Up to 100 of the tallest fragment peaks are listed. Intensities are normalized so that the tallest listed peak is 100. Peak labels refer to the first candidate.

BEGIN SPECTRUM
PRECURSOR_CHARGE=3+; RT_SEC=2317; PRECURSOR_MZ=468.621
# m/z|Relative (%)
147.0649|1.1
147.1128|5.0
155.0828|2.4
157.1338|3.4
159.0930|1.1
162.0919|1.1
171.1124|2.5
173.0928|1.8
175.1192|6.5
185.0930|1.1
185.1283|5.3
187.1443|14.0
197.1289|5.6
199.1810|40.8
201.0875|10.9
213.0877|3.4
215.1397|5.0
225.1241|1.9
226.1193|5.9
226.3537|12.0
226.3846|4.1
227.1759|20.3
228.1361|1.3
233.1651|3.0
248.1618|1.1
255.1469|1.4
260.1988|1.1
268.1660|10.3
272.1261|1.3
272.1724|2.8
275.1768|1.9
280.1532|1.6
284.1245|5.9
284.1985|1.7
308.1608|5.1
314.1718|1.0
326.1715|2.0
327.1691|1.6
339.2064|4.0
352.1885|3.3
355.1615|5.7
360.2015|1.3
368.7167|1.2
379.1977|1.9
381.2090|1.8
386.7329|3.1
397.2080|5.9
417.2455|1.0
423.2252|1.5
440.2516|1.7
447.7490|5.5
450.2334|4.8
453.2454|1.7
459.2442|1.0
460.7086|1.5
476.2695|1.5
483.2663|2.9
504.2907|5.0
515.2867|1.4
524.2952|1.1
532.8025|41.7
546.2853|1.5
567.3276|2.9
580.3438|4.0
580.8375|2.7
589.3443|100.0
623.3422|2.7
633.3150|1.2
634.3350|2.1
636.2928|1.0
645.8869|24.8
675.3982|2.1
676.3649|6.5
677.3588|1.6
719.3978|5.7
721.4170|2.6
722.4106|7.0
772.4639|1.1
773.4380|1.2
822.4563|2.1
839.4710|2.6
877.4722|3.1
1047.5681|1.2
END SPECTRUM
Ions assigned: y1 +R = 175.12, y2 +P = 272.17, y4 +PN = 483.27, y6++ +PR = 368.72, y8++ +GT = 447.75, y9++ +L = 504.29, y10++ +G = 532.80, y11++ +L = 589.34, y12++ +L = 645.89, b2 +IL = 227.18, y2-NH3 = 255.15, y6-NH3 = 719.40, y6-NH3++ = 360.20, y8-NH3 = 877.47, y10-NH3 = 1047.57, y11-H2O++ = 580.34, a2 = 199.18, LG internal = 171.11, GLG internal = 228.14, LLG internal = 284.20
Candidate peptides: {"ILLGLGTPRPNPR": "high"}
Mods: none
Formula: C63H110N20O16
Calculated mass: 1402.8409 Da
Matched intensity: 57%
Cleavages seen: 9 of 12
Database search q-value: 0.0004
Species: Homo sapiens
Measured neutral mass: 1402.841 Da
Residues the ladder does not order: G6-T7, P8-R9, P10-N11

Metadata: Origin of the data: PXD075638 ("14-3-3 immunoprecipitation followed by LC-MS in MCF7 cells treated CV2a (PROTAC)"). Source species: Homo sapiens. Conditions of this sample: strain: MCF7; material: cells; extract: pan-14-3-3 immunoprecipitation. Proteolysis was carried out with trypsin. Instrument: Orbitrap Exploris 480; fragmentation: HCD.